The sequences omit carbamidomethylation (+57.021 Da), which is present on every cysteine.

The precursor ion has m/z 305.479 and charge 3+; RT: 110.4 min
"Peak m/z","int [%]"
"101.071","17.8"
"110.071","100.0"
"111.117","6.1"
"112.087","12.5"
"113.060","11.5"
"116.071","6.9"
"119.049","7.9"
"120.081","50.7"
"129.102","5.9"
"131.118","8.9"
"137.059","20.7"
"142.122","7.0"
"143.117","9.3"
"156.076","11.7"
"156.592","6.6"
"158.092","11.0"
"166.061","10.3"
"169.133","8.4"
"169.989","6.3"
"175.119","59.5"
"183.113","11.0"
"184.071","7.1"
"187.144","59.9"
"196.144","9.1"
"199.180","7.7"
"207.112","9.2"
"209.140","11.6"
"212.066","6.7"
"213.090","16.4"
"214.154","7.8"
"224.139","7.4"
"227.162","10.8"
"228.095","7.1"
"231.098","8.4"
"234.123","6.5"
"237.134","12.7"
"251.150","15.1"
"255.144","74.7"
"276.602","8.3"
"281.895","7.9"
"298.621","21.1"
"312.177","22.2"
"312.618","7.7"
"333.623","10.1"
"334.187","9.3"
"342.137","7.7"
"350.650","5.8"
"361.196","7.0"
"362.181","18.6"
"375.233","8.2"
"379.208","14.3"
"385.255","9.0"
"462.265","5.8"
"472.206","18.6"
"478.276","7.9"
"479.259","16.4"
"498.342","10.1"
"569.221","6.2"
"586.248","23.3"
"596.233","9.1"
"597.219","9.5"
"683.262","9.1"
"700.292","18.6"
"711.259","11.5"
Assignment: TLNNCHR
Probability correct: 99%
Modifications: only the fixed ones
Theoretical neutral mass: 913.4188 Da
Explained intensity: 38%
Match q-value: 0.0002
Organism: Homo sapiens
Precursor neutral mass: 913.415 Da
Explained peaks: y1 +R at 175.12 | y2 +H at 312.18 | y2^2+ at 156.59 | y3 +C at 472.21 | y4 +N at 586.25 | y5 +N at 700.29 | y5^2+ at 350.65 | y1-NH3 at 158.09 | y3-NH3^2+ at 228.10 | y4-NH3 at 569.22 | y5-NH3 at 683.26 | y5-NH3^2+ at 342.14 | a2 at 187.14 | immonium H at 110.07 | immonium R-NH3 at 112.09

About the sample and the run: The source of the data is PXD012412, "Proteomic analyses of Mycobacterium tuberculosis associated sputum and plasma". Species in the dataset: Mycobacterium tuberculosis and Homo sapiens. Digest: trypsin. The instrument was Q Exactive, and the fragmentation method was HCD.